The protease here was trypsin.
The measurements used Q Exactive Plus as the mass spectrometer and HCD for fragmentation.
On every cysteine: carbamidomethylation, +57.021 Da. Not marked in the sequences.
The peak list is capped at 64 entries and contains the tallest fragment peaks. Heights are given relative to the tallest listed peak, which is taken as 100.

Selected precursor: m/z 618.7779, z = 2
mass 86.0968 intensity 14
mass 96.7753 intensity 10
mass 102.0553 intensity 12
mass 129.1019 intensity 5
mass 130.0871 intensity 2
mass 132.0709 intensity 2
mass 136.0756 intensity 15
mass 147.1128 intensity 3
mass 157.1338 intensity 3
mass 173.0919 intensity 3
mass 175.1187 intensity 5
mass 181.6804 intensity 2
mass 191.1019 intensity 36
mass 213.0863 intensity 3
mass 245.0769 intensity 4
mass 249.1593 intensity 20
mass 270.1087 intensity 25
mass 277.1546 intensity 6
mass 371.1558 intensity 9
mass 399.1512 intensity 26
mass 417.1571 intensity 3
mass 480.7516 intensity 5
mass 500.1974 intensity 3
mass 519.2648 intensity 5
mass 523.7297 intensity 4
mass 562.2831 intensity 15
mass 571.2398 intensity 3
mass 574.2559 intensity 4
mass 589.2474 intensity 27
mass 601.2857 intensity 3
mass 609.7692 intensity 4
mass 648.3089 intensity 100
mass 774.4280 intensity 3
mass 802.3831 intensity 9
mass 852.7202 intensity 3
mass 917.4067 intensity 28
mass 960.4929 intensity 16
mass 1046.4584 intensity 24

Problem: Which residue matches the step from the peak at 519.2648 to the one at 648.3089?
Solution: With a residue mass of 129.0426, glutamate (E) matches the gap of 129.0441.

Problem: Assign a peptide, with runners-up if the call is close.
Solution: RFGGTEPGDETA (prob. 99%)

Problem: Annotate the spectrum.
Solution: 648.3089 b6, 191.1019 y2, 917.4067 b9, 589.2474 y6, 399.1512 internal EPGD, 270.1087 internal PGD, 1046.4584 b10, 102.0553 Imm-E, 802.3831 b8, 519.2648 b5, 609.7692 precursor-H2O^2, 574.2559 b11^2, 245.0769 internal DE, 523.7297 b10^2, 417.1571 y4-H2O, 571.2398 y6-H2O, 173.0919 y2-H2O, 500.1974 internal PGDET

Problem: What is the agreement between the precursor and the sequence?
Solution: The expected m/z is 618.7782, making the error -0.5 ppm.